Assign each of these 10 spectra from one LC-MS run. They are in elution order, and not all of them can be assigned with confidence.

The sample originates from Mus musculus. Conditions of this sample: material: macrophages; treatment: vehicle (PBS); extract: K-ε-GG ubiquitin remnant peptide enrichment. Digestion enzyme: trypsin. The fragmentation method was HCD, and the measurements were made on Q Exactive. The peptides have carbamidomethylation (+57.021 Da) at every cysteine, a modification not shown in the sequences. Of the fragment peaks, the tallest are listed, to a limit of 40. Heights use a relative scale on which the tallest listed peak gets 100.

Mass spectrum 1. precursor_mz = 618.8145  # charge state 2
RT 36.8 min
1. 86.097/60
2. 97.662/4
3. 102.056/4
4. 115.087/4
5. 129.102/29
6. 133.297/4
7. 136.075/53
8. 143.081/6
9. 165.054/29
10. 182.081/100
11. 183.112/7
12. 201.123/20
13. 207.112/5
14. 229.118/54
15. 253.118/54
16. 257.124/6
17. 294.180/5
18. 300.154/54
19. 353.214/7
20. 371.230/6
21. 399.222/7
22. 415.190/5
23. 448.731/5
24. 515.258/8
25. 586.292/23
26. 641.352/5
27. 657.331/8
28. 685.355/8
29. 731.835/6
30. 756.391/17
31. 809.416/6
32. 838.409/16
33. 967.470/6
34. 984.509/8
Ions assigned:
y1	182.08
L/I immonium	86.10
b3	300.15
y2	253.12
b2	229.12
Y immonium	136.08
a2	201.12
y7	838.41
b9	984.51
int(K(gg)SNA)	515.26
b4	399.22
a4	371.23
int(AA)	143.08
int(NAA)	257.12
int(AA-CO)	115.09
Shortlist:
1. LDAVK(gg)SNAAAY (high, 99%)
Theoretical neutral mass: 1235.6146 Da
Intensity explained: 71%
Bond coverage: 5 of 10

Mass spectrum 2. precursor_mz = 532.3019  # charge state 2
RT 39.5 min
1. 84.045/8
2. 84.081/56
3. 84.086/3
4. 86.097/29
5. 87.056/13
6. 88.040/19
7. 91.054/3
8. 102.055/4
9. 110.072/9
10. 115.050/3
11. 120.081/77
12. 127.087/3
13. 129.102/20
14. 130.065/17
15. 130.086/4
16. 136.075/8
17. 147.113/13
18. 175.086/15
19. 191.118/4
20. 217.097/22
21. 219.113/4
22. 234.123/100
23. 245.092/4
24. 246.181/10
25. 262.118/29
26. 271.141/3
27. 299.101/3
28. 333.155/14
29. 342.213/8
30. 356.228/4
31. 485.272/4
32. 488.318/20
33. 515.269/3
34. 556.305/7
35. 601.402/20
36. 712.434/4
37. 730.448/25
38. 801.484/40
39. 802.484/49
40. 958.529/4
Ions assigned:
a2	234.12
F immonium	120.08
K-NH3 immonium	84.08
y6 M+1	802.48
y6	801.48
b2	262.12
L/I immonium	86.10
y5	730.45
y4	601.40
y1-H2O	129.10
y3	488.32
b3	333.16
y1	147.11
a1	87.06
y2	246.18
E-H2O immonium	84.05
int(K(gg)V)	342.21
int(AELK(gg))	556.31
y1-NH3	130.09
int(FA)	219.11
b2-NH3	245.09
int(ELK(gg))	485.27
y5-H2O	712.43
int(LK(gg))	356.23
int(FA-CO)	191.12
E immonium	102.06
Shortlist:
1. NFAELK(gg)VK picked at isotope +1 (high, 99%)
Theoretical neutral mass: 1061.5869 Da
Intensity explained: 83%
Bond coverage: 6 of 7
Taxon: Mus musculus

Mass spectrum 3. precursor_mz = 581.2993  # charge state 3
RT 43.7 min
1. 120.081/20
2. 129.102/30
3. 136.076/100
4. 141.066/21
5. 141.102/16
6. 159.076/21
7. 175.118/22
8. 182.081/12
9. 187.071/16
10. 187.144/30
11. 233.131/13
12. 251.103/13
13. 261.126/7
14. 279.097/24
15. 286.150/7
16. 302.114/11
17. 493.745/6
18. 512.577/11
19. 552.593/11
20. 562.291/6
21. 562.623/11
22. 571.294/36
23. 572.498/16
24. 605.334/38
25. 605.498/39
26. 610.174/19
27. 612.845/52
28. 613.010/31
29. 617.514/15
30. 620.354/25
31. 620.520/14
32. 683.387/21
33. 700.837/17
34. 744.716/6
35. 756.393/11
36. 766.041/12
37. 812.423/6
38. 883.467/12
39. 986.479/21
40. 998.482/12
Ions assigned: none
Shortlist: no peptide assigned

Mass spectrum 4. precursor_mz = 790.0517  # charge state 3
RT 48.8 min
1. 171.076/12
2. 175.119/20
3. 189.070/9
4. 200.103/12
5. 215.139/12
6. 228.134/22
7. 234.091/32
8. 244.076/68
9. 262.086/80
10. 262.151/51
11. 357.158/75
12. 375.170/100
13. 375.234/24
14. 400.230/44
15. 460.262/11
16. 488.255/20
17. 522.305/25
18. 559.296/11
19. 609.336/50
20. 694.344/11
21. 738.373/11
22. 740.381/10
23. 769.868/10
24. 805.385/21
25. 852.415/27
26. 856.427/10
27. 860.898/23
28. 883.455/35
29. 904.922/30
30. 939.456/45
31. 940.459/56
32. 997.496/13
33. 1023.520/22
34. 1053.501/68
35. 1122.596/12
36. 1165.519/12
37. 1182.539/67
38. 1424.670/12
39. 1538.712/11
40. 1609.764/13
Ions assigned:
b3	375.17
b2	262.09
b3-H2O	357.16
b2-H2O	244.08
y9	1053.50
y10	1182.54
y16++	940.46
y2	262.15
y5	609.34
y8	939.46
a2	234.09
y15++	904.92
y7	852.42
y4	522.31
y3	375.23
y14-NH3++	860.90
y13++	805.39
b4	488.26
y1	175.12
y13	1609.76
y10-NH3	1165.52
y11	1424.67
int(AQ)	200.10
int(TL)	215.14
y12	1538.71
b5	559.30
y6	738.37
a4	460.26
y12++	769.87
b7-H2O	740.38
Shortlist:
1. CTLLAAQANK(gg)ENSNESFISR picked at isotope +1 (high, 99%)
Theoretical neutral mass: 2366.1285 Da
Intensity explained: 84%
Bond coverage: 17 of 19
Taxon: Mus musculus

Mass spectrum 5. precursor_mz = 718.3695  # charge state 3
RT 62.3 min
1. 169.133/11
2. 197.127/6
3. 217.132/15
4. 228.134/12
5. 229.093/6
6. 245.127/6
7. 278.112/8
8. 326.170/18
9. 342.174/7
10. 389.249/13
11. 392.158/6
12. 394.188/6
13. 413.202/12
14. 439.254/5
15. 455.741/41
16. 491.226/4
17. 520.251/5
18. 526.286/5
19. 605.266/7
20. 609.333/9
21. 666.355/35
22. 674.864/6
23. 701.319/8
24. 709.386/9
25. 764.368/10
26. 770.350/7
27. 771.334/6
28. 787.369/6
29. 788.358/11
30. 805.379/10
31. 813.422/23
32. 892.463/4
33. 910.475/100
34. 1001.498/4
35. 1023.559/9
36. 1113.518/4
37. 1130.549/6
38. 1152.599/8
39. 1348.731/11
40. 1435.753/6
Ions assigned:
y7	910.48
y7++	455.74
y5	666.36
y6	813.42
int(PVE)	326.17
int(PF-CO)	217.13
y2	389.25
b2	228.13
int(SPVE)	413.20
b7-NH3	788.36
y11	1348.73
int(PV-CO)	169.13
int(PFGGYK(gg))	764.37
b7	805.38
y4	609.33
y8	1023.56
int(NY)	278.11
y9	1152.60
b6-NH3	701.32
b3	342.17
b7-H2O	787.37
b10	1130.55
int(PV)	197.13
int(NNY)	392.16
int(PF)	245.13
int(NN)	229.09
y11++	674.86
y12	1435.75
int(PVEL)	439.25
int(GGYK(gg))	520.25
b10-NH3	1113.52
int(NYNV)	491.23
b9	1001.50
Shortlist:
1. INNYNVSPVELPFGGYK(gg)K (high, 99%)
Theoretical neutral mass: 2152.0953 Da
Intensity explained: 91%
Bond coverage: 11 of 17
Taxon: Mus musculus

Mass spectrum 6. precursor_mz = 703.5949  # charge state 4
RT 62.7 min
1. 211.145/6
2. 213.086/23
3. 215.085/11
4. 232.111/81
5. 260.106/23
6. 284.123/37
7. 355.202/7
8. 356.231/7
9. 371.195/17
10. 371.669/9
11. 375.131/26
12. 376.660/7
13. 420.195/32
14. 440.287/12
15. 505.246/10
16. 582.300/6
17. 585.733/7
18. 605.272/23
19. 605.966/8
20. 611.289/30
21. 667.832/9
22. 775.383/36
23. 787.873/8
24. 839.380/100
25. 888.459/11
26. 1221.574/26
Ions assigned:
y7	839.38
a2	232.11
int(PDA)	284.12
y7-CH4SO	775.38
y7++	420.20
y11++	611.29
y11	1221.57
b3	375.13
y5	605.27
b2	260.11
int(PD)	213.09
int(LQE)	371.20
y9++	505.25
y12++	667.83
y6++	371.67
y14-NH3++	787.87
int(LK(gg))	356.23
int(LP)	211.15
Shortlist:
1. CVDFQTLK(gg)LQELPDAVPHGEM(ox)PR picked at isotope +1 (fairly high, 85%)
Theoretical neutral mass: 2809.3527 Da
Intensity explained: 88%
Bond coverage: 8 of 22
Taxon: Mus musculus

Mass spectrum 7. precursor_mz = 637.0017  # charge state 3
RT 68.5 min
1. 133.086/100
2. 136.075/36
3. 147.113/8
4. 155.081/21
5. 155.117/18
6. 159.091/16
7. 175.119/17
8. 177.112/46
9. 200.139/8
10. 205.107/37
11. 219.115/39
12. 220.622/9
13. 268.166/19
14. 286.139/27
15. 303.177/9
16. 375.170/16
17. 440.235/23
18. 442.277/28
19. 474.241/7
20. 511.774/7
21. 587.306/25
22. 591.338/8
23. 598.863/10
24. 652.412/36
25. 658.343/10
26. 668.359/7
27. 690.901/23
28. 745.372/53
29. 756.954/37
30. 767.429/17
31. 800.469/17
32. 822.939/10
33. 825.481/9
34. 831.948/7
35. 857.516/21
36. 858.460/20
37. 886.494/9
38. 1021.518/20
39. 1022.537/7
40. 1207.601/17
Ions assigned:
y7	745.37
a2	219.12
Y immonium	136.08
y5	587.31
y4	440.24
y8	858.46
y9	1021.52
y10	1207.60
y1	175.12
y13++	767.43
b3	375.17
W immonium	159.09
y6	658.34
y14-NH3++	822.94
y4++	220.62
y3	303.18
b4	474.24
y11++	668.36
Shortlist:
1. M(ox)VQVVKWYLSAFHAGR picked at isotope +1 (high, 99%)
Theoretical neutral mass: 1906.9876 Da
Intensity explained: 41%
Bond coverage: 12 of 15
Taxon: Mus musculus

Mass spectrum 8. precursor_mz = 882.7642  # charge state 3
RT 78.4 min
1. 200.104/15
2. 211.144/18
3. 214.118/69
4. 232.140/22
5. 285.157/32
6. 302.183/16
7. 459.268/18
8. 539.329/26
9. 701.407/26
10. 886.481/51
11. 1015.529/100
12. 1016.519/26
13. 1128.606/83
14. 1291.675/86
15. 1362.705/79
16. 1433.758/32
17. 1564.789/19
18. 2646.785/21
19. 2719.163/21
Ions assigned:
y8	1015.53
y10	1291.68
y9	1128.61
y11	1362.71
b2	214.12
y7	886.48
b3	285.16
y12	1433.76
y5	701.41
y2	232.14
y13	1564.79
y4	459.27
int(AQ)	200.10
Shortlist:
1. VNAQAAAYEYMAAYIENAK(gg)QVGR picked at isotope +1 (high, 99%)
Theoretical neutral mass: 2644.2704 Da
Intensity explained: 83%
Bond coverage: 12 of 22
Taxon: Mus musculus

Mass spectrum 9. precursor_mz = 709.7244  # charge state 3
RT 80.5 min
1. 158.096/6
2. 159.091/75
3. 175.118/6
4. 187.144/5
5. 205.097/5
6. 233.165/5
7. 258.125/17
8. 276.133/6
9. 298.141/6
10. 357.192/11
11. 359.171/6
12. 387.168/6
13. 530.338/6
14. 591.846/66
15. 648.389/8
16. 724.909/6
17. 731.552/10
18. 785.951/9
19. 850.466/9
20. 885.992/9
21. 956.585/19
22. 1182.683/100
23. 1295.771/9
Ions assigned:
y10	1182.68
W immonium	159.09
y10++	591.85
y8	956.59
int(WA)	258.13
b3	357.19
y11	1295.77
y14++	785.95
y15++	850.47
y16++	885.99
y11++	648.39
int(AGF)	276.13
int(PEA)	298.14
y4	530.34
int(WAE)	387.17
int(GF)	205.10
Shortlist:
1. AVWAEAGFLPEAELLNLRK (fairly high, 90%)
Theoretical neutral mass: 2126.1524 Da
Intensity explained: 89%
Bond coverage: 7 of 18
Taxon: Mus musculus

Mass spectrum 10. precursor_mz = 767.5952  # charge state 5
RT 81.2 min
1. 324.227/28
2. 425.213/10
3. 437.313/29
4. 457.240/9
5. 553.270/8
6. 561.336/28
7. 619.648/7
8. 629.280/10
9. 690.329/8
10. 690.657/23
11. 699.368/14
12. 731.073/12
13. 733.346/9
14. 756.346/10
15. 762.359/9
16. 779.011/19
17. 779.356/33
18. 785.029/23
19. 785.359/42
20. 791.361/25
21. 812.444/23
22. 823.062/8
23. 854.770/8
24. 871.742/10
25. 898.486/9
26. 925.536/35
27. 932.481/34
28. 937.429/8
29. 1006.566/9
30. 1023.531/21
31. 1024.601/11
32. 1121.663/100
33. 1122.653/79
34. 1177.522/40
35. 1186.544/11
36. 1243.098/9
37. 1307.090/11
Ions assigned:
y9	1121.66
b20-NH3++	1177.52
y7	925.54
y9++	561.34
y6	812.44
y5	699.37
y8	1024.60
y3	457.24
b17+++	690.33
b7	937.43
Shortlist:
1. CAPQK(gg)HTPPDVEREPPDQSSIQVPVLLLEYFK picked at isotope +2 (fairly high, 90%)
Theoretical neutral mass: 3830.9302 Da
Intensity explained: 35%
Bond coverage: 8 of 31
Taxon: Mus musculus